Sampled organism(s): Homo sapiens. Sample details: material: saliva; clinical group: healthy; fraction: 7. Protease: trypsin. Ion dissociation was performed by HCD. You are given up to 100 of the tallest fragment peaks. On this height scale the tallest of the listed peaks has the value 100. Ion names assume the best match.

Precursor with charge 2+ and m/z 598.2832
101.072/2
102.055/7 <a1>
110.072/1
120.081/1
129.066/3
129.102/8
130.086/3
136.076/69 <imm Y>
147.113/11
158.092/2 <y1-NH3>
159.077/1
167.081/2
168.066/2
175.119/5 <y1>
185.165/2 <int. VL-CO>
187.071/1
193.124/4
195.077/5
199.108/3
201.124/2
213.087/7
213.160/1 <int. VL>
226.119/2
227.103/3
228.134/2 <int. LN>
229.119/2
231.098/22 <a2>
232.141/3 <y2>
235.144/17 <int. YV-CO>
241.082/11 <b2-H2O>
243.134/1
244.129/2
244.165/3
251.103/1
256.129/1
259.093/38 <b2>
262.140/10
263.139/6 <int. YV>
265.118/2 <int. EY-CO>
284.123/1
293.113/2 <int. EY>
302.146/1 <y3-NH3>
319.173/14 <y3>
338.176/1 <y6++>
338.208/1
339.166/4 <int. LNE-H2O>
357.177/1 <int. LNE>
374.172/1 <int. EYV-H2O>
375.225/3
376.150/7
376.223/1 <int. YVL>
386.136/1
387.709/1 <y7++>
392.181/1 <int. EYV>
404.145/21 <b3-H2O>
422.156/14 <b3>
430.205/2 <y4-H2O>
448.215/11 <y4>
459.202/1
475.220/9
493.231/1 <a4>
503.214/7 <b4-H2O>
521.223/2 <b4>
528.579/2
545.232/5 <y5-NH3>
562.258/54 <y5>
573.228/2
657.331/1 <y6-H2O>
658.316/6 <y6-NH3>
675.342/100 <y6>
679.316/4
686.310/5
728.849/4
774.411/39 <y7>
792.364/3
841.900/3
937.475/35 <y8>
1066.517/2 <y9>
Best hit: Q(+0.98)EYVLNESGR
ID confidence: 99%
Mods: deamidation on Q1
Chemical formula: C50H78N14O20
Theoretical neutral mass: 1194.5517 Da
Error: +0.1 ppm
Intensity explained: 80%
Protein: Protein-glutamine gamma-glutamyltransferase K (TGM1, P22735)
Precursor neutral mass: 1194.552 Da
Residues whose order the peaks leave open: none